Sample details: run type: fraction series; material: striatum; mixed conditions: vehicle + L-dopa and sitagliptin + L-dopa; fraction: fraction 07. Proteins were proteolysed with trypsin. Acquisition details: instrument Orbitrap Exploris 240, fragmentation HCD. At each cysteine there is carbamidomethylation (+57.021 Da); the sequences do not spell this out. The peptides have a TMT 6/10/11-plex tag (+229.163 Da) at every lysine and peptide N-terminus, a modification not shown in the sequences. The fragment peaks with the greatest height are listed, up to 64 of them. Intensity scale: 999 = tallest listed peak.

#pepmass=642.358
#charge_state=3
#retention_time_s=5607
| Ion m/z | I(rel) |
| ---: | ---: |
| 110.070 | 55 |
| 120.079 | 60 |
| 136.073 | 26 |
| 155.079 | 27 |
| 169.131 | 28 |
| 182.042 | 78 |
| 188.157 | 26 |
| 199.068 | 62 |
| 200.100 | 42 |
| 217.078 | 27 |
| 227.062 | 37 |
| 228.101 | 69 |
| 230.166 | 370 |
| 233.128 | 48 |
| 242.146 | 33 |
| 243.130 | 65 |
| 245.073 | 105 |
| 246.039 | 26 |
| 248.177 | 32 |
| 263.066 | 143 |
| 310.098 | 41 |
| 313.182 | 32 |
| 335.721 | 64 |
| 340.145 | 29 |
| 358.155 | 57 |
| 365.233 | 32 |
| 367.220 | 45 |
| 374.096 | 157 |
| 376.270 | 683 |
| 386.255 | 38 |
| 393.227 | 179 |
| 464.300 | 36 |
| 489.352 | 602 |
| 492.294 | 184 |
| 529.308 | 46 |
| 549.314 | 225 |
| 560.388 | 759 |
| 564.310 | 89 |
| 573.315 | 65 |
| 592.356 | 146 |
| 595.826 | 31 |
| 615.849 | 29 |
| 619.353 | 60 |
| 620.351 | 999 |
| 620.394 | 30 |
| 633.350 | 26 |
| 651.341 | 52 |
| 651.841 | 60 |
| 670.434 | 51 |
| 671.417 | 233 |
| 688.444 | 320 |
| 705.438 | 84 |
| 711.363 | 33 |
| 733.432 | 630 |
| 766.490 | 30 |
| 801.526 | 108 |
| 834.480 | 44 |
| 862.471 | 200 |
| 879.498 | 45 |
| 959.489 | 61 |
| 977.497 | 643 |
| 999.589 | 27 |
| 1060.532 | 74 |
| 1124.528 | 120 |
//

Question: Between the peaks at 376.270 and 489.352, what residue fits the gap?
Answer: The distance between the peaks is 113.082, which fits the residue mass of leucine or isoleucine (L/I), 113.084.

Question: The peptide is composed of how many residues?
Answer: Length: 13 residues.

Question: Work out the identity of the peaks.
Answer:
- 620.351: b4+
- 560.388: y3+
- 376.270: y1+
- 977.497: b7+
- 733.432: b5+
- 489.352: y2+
- 230.166: intact tag
- 688.444: y4+
- 671.417: y4-NH3+
- 549.314: b3+
- 862.471: b6+
- 492.294: b2+
- 393.227: b1+
- 592.356: a4+
- 263.066: internal-DM[+15.9949]
- 1124.528: b8+
- 801.526: y5+
- 245.073: internal-ED
- 705.438: a5+
- 1060.532: b8-CH4SO+
- 243.130: internal-LE
- 959.489: b7-H2O+
- 358.155: internal-LED
- 670.434: y4-H2O+
- 834.480: a6+
- 200.100: internal-QA
- 227.062: internal-ED-H2O
- 464.300: a2+
- 242.146: internal-LQ
- 365.233: a1+
- 313.182: internal-LQA
- 340.145: internal-LED-H2O
- 217.078: internal-ED-CO
- 999.589: y7-CH4SO+
- 136.073: imm(Y)

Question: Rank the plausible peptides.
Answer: YVGALEDM[+15.9949]LQALK, confident